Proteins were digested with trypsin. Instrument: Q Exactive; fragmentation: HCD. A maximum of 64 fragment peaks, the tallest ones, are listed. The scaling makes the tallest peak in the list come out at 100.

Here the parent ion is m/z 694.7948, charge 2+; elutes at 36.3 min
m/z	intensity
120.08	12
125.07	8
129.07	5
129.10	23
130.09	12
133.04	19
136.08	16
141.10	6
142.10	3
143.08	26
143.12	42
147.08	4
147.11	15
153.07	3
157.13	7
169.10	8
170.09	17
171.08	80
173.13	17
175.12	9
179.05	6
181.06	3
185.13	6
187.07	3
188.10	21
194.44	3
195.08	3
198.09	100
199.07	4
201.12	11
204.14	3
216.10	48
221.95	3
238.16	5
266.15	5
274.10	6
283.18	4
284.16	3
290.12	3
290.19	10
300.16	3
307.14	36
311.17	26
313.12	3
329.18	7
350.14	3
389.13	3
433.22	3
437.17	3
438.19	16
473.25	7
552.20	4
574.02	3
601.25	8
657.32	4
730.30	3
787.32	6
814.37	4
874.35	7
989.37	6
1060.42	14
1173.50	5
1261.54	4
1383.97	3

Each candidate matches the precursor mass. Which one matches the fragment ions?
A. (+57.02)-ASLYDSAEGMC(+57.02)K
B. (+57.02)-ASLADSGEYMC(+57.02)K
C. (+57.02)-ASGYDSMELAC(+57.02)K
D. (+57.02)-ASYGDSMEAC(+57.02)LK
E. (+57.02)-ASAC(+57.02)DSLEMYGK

Option B: (+57.02)-ASLADSGEYMC(+57.02)K.

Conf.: 85%
What each peak is:
198.09  b2-H2O
216.10  b2
307.14  y2
311.17  b3-H2O
129.10  y1-H2O
188.10  a2
133.04  immonium C(cam)
173.13  int SL-CO
438.19  y3
136.08  immonium Y
147.11  y1
1060.42  y9
130.09  y1-NH3
201.12  int SL
601.25  y4
157.13  int LA-CO
874.35  y7
329.18  b3
989.37  y8
185.13  int LA
274.10  int ADS
787.32  y6
129.07  b1
1173.50  y10
730.30  y5
290.12  y2-NH3
350.14  int GEY
187.07  int AD
300.16  int LAD
389.13  int DSGE
437.17  int SGEY